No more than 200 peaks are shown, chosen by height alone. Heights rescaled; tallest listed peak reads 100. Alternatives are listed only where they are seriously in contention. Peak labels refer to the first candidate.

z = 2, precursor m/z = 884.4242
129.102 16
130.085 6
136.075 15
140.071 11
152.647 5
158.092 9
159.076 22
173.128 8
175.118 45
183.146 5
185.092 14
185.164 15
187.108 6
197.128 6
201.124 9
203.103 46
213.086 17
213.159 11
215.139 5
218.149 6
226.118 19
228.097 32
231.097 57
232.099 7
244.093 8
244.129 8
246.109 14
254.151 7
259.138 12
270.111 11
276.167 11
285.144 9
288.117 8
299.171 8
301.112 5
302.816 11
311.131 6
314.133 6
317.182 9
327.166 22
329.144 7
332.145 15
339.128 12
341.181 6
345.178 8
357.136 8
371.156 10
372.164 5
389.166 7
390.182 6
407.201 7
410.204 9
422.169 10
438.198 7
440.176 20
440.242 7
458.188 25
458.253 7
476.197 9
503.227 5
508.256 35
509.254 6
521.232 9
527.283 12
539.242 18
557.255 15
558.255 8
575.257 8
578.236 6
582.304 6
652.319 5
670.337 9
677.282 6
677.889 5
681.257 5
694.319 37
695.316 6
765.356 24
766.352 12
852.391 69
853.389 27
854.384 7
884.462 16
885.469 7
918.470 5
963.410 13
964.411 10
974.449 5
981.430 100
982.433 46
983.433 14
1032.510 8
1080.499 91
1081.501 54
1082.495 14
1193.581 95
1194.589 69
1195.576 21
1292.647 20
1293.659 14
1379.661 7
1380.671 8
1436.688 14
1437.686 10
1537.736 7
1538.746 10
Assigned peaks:
158.092	y1-NH3
159.076	int. TG
175.118	y1
185.164	int. VL-CO
187.108	int. SV
203.103	a2
213.086	b2-H2O
213.159	int. VL
226.118	int. GSV-H2O
228.097	int. TGS-H2O
231.097	b2
232.099	b2 13C
244.129	int. GSV
246.109	int. TGS
259.138	y2-NH3
270.111	int. ETG-H2O
276.167	y2
288.117	int. ETG
314.133	b3-H2O
332.145	b3
345.178	int. TGSV
371.156	b4-H2O
389.166	b4
390.182	y3-NH3
458.188	b5-H2O
476.197	b5
508.256	y4
557.255	b6-H2O
558.255	b6-H2O 13C
670.337	b7-H2O
694.319	y6
695.316	y6 13C
765.356	y7
766.352	y7 13C
852.391	y8
853.389	y8 13C
963.410	y9-H2O
964.411	y9-H2O 13C
981.430	y9
982.433	y9 13C
983.433	y9 13C2
1080.499	y10
1081.501	y10 13C
1082.495	y10 13C2
1193.581	y11
1194.589	y11 13C
1292.647	y12
1293.659	y12 13C
1436.688	y14
1437.686	y14 13C
1537.736	y15
1538.746	y15 13C
Proposed peptide: TETGSVLVESAGETMTR (prob. 99%)
Mods: none
Formula: C71H122N20O30S
Backbone bonds with an ion: 13 of 16
Protein: Methyl-accepting chemotaxis protein (PMI1666, B4EYQ1)
Observed mass: 1766.834 Da
Order not fixed by the main ion series: T1-E2, G12-E13, T14-M15

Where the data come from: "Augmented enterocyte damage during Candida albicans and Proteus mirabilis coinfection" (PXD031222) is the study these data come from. Species listed for the study: Candida albicans and Proteus mirabilis HI4320. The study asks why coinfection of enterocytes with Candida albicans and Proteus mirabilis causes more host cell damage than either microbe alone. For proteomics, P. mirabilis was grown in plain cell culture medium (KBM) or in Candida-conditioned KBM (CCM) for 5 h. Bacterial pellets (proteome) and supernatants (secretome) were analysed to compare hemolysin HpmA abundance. Protease for the digest: trypsin. The measurements were made on Q Exactive HF.